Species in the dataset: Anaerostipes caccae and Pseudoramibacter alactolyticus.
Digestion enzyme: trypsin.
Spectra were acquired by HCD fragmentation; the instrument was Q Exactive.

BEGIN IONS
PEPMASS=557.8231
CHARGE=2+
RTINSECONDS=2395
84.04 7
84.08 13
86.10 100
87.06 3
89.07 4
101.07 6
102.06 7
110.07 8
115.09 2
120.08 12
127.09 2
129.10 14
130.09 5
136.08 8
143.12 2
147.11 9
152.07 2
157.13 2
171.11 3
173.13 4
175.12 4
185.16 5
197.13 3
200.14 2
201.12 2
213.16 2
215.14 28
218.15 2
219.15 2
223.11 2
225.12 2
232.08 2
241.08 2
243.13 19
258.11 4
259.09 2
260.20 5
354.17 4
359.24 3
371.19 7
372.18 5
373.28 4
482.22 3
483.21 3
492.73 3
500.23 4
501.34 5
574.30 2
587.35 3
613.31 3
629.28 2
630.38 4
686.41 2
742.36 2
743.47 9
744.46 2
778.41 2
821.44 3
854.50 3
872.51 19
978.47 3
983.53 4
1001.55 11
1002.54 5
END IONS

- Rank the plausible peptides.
  IEELEQILK
Estimated probability: 99%

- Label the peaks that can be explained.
  147.11 = y1 +K | 260.20 = y2 +L | 373.28 = y3 +I | 501.34 = y4 +Q | 630.38 = y5 +E | 872.51 = y7 +EL | 1001.55 = y8 +E | 243.13 = b2 +IE | 372.18 = b3 +E | 742.36 = b6 +LEQ | 129.10 = y1-H2O | 130.09 = y1-NH3 | 854.50 = y7-H2O | 225.12 = b2-H2O | 354.17 = b3-H2O | 215.14 = a2 | 241.08 = internal EE-H2O | 258.11 = internal EQ | 259.09 = internal EE | 371.19 = internal LEQ | 500.23 = internal ELEQ | 84.04 = immonium E-H2O | 84.08 = immonium K-NH3 | 86.10 = immonium L/I | 101.07 = immonium Q | 102.06 = immonium E

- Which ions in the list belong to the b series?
  b2, b3 and b6.

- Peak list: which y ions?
  y1, y2, y3, y4, y5, y7 and y8.

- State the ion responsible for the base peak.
  At m/z 86.10 the ion is immonium L/I, which denotes the immonium ion of leucine or isoleucine.